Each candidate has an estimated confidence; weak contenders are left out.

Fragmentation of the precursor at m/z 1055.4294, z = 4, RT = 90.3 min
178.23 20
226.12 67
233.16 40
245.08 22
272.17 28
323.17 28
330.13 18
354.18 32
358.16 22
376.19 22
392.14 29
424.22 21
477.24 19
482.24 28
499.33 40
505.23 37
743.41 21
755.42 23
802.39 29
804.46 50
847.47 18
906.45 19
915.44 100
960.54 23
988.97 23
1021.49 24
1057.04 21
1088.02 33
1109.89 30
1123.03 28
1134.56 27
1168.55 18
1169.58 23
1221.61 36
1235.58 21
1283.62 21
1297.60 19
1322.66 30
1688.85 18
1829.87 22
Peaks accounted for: 272.17 = y2 +PR; 499.33 = y4 +KV; 743.41 = y6 +ED; 1021.49 = y8 +YD; 1134.56 = y9 +L; 1221.61 = y10 +S; 1322.66 = y11 +T; 802.39 = y14^2+ +SGH; 1829.87 = y16 +PE; 915.44 = y16^2+; 988.97 = y17^2+ +F; 1088.02 = y19^2+ +PT; 376.19 = b3 +IFD; 505.23 = b4 +E; 1283.62 = y23-98^2+; 233.16 = a2; 226.12 = int(PQ); 245.08 = int(DE); 323.17 = int(PPQ); 358.16 = int(DEI); 392.14 = int(FDE)
What it could be: {"IFDEIMGC(+57.02)FC(+57.02)DS(+79.97)PPQS(+79.97)PTFPESGHTSLYDEDKVPR": "90%"}
Calculated mass: 4217.7135 Da
Mass error: -5.9 ppm
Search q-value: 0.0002
From protein: Acetyl-CoA carboxylase 1 (Acaca, Q5SWU9)
Protein positions: 1247-1281
Species: Mus musculus

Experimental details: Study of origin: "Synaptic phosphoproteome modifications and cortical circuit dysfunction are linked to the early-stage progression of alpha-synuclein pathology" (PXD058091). Sample: Mus musculus. Conditions of this sample: strain: C57; material: sensorimotor cortex homogenate; treatment: alpha-synuclein preformed fibrils; time: 3 months post-injection; extract: phosphopeptide enrichment (PolyMAC). Digest: trypsin. The instrument in this experiment was Orbitrap Fusion Lumos; ions were fragmented by HCD.